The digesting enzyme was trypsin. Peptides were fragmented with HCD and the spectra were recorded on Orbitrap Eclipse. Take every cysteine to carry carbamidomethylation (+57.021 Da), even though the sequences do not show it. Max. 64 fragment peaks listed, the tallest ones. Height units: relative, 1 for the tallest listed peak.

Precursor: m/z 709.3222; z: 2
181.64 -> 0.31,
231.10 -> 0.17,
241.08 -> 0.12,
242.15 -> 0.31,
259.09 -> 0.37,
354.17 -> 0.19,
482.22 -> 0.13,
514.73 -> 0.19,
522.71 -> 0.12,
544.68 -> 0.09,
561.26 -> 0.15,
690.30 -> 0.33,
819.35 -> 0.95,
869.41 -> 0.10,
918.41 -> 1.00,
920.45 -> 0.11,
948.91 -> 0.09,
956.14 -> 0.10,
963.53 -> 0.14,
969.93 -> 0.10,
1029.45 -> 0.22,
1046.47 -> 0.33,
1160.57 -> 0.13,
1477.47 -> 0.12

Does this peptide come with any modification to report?
No modification to report.

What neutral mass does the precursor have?
(m/z − 1.00728) × 2 = 1416.630 Da.

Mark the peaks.
y4+: 561.26
y5+ +E: 690.30
y6+ +E: 819.35
y7+ +V: 918.41
y8+ +Q: 1046.47
b2+ +EE: 259.09
y8-NH3+: 1029.45
y8-H2O++: 514.73
b2-H2O+: 241.08
b3-H2O+: 354.17
b4-H2O+: 482.22
a2+: 231.10
int LQ: 242.15

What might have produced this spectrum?
EELQVEEEQER - firm

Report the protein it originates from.
Vacuolar fusion protein CCZ1 (CCZ1, P38273), residues 279 to 289.

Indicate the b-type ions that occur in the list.
b2.